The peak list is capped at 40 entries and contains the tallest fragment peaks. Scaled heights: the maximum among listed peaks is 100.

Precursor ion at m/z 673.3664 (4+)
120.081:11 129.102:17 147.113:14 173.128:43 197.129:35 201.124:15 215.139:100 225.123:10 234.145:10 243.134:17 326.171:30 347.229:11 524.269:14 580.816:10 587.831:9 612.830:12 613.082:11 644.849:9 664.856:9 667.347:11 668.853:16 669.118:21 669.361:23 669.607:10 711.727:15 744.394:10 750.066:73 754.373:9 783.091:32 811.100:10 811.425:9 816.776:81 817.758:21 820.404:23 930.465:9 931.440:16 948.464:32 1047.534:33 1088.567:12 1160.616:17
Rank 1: EITVDEEARKIFVIVQDDKDLSK
Chance of being right: 0.90
Modified residues: none; Molecular formula: C118H196N30O41; Mass error: +7.1 ppm; Cleavages seen: 11 of 22; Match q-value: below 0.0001; Protein match: Transcription termination/antitermination protein NusA (nusA, B2UQQ4); Position in protein: 299-321; Taxon: Akkermansia muciniphila
Ion assignments: 120.081: imm(F) | 129.102: y1-18 | 147.113: y1 | 173.128: TV-28 internal | 201.124: TV internal | 215.139: a2 | 225.123: b2-18 | 234.145: y2 | 243.134: b2 | 326.171: b3-18 | 347.229: y3 | 524.269: y9^2 | 580.816: y10^2 | 612.830: y21^4 | 613.082: y21^4 isotope | 668.853: prec-18^4 | 711.727: y18^3 | 750.066: y19^3 | 783.091: y20^3 | 816.776: y21^3 | 820.404: y7 | 931.440: y8-17 | 948.464: y8 | 1047.534: y9 | 1160.616: y10

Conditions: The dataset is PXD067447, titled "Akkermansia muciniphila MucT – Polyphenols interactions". The sample originates from Akkermansia muciniphila ATCC BAA-835. Sample conditions: strain: MucT (ATCC BAA-835); material: cells; medium: basal medium; treatment: vehicle control; time: 21 h. Protease for the digest: trypsin. Peptides were fragmented with HCD and the spectra were recorded on Orbitrap Exploris 480.